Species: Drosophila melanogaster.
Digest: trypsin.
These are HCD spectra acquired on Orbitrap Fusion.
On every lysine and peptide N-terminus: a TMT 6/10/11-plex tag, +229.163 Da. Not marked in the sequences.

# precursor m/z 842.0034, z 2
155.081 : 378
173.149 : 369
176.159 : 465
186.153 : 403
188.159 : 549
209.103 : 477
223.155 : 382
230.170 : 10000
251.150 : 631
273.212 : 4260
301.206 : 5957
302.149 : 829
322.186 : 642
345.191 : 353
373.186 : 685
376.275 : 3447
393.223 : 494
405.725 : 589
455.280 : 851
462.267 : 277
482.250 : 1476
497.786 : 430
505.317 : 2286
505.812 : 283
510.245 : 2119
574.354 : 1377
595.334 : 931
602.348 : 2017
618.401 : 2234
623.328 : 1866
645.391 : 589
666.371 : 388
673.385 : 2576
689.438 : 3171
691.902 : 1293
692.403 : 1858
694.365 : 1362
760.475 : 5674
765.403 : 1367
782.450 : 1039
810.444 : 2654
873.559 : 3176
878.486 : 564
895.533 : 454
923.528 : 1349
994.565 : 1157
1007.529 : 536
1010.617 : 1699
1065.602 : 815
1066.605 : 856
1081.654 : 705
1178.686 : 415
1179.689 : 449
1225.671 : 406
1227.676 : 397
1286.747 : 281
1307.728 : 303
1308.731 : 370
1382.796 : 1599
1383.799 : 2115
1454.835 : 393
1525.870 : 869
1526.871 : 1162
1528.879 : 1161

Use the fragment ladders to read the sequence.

The 2+ precursor at m/z 842.0034 corresponds to a neutral mass of 1681.992 Da.

Beginning at water plus a proton (19.018), read the y ions from the C-terminus:
y1 376.275: +357.257 = K(+229.16)
y2 505.317: +129.042 = E
y3 618.401: +113.084 = L/I
y4 689.438: +71.037 = A
y5 760.475: +71.037 = A
y6 873.559: +113.084 = L/I
y7 1010.617: +137.058 = H
y8 1081.654: +71.037 = A
y 1382.796: +301.142 = a gap (residues unknown)
Last y ion to whole peptide (MH+): 300.20 = A with the terminal +229.16

The b ions, taken from the N-terminus, build up from a proton (1.007):
b1 301.206: +300.199 = A with the terminal +229.16
b3 455.280: +154.074 = maybe G + P; order not shown
b4 602.348: +147.068 = F
b5 673.385: +71.037 = A
b6 810.444: +137.059 = H
b7 923.528: +113.084 = L/I
b8 994.565: +71.037 = A
b9 1065.602: +71.037 = A
b10 1178.686: +113.084 = L/I
b11 1307.728: +129.042 = E
Gap between the last b ion and the whole peptide (MH+, less water): 357.26 = K(+229.16)

Result: A[gap 154.074]FAHLAALEK, incomplete where a mass is shown. L = Leu or Ile.

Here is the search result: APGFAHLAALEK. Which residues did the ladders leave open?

The gap of 154.074 is PG, calculated 154.074.
Its calculated mass is 1681.992 Da, and the precursor gives 1681.992.

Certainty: 99%
Marked peaks: 230.170 -> intact tag | 301.206 -> b1 | 760.475 -> y5 | 273.212 -> a1 | 376.275 -> y1 | 873.559 -> y6 | 689.438 -> y4 | 810.444 -> b6 | 673.385 -> b5 | 505.317 -> y2 | 618.401 -> y3 | 510.245 -> int(PGFAH) | 1383.799 -> y11 M+1 | 602.348 -> b4 | 623.328 -> int(PGFAHL) | 692.403 -> y11++ M+1 | 1010.617 -> y7 | 1382.796 -> y11 | 574.354 -> a4 | 923.528 -> b7 | 691.902 -> y11++ | 994.565 -> b8 | 782.450 -> a6 | 1066.605 -> b9 M+1 | 455.280 -> b3 | 302.149 -> int(PGF) | 1065.602 -> b9 | 1081.654 -> y8 | 373.186 -> int(PGFA) | 322.186 -> int(AHL) | 251.150 -> int(HL) | 645.391 -> a5 | 405.725 -> b6++ | 393.223 -> int(AHLA) | 209.103 -> int(AH) | 895.533 -> a7 | 1179.689 -> b10 M+1 | 497.786 -> b8++ | 1178.686 -> b10 | 223.155 -> int(HL-CO) | 155.081 -> int(PG) | 1308.731 -> b11 M+1 | 1307.728 -> b11 | 505.812 -> y7++ | 462.267 -> b7++